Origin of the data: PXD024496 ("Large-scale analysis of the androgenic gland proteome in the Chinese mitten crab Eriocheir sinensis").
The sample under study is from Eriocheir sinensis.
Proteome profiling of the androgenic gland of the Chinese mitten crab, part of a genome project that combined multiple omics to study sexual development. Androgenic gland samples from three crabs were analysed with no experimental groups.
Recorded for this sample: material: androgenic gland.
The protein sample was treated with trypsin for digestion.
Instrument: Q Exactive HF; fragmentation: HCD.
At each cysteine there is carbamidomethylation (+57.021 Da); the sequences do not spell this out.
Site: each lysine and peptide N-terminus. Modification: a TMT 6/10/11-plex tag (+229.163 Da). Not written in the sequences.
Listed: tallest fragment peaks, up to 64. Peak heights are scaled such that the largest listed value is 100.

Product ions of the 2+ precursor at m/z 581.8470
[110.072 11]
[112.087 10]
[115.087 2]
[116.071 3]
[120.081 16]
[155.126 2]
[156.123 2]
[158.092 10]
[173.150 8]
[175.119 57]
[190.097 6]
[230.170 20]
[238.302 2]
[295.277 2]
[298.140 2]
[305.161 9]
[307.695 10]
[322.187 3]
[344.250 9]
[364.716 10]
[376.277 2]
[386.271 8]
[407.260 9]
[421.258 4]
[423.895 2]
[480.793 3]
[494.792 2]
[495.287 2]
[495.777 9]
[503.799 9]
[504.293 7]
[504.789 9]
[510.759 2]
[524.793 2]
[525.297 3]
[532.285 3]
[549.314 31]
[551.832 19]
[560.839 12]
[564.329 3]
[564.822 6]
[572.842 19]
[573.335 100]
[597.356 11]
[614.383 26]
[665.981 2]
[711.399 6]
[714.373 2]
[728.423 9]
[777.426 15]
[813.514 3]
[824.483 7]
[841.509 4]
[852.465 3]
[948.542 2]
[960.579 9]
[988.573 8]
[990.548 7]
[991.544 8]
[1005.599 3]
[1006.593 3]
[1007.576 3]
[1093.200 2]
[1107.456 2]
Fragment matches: 573.335 [precursor-NH3++] | 175.119 [y1] | 549.314 [y4] | 614.383 [b3] | 230.170 [tag ion] | 572.842 [precursor-H2O++] | 120.081 [F immonium] | 777.426 [y6] | 597.356 [b3-NH3] | 158.092 [y1-NH3] | 112.087 [R-NH3 immonium] | 364.716 [b4++] | 728.423 [b4] | 305.161 [y2-NH3] | 960.579 [a6] | 988.573 [b6] | 386.271 [b1] | 824.483 [b5-NH3] | 711.399 [b4-NH3] | 421.258 [b5++] | 841.509 [b5] | 322.187 [y2] | 813.514 [a5] | 532.285 [y4-NH3] | 494.792 [b6++]
Possible sequences: {"RIDNIFR": "good, 85%"}
Modifications: only the fixed ones; Theoretical neutral mass: 1161.6821 Da; Backbone bonds with an ion: 5 of 6; Source protein: Cryptocyanin (A0A0A6ZD98)